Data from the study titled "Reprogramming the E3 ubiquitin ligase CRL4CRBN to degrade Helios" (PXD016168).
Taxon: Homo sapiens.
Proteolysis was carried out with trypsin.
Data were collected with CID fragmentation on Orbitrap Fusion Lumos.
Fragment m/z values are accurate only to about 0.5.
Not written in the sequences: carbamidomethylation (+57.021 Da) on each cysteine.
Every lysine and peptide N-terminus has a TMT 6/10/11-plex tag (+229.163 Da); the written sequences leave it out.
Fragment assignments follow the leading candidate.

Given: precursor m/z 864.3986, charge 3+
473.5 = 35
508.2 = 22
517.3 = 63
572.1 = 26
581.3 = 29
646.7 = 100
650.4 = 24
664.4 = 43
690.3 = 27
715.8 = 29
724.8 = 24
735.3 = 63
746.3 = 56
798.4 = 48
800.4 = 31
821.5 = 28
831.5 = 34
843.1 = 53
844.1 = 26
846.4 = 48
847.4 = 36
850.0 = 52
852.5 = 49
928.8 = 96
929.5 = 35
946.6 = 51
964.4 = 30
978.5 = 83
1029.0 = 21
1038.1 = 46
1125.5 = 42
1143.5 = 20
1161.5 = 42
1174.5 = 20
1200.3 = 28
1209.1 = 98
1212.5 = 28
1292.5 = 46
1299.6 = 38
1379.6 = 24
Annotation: y4 517.3 | y5 +M(+15.99) 664.4 | y6 +A 735.3 | y8 +NE 978.5 | y9 +F 1125.5 | y10 +S 1212.5 | y11 +S 1299.6 | y11^2 650.4 | y12^2 +M 715.8 | b4 746.3 | b6 +LS 946.6 | b8 +SQ 1161.5 | b8^2 581.3 | b9 +M 1292.5 | b10 +S 1379.6 | b10^2 690.3 | b14^2 928.8 | b15^2 +A 964.4 | b16^2 +M(+15.99) 1038.1 | b19^2 +TQI 1209.1 | b11-H2O^2 724.8 | b12-H2O^2 798.4 | b16-H2O^2 1029.0 | b8-H2O or b18-H2O^2 1143.5
Best candidate: EEEELSSQMSSFNEAM(+15.99)TQIR (secure, 99%)
PTMs: oxidation on M16; Calculated mass: 2590.1730 Da; Share of listed intensity explained: 63%; Bond coverage: 11 of 19; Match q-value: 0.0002; From protein: Kinesin-like protein KIF2C (KIF2C, Q99661); Protein positions: 623-642; Protein's organism: Homo sapiens; Neutral mass: 2590.174 Da; Stretches of unproven order: E1-E4, L5-S6, S7-Q8, N13-E14, T17-I19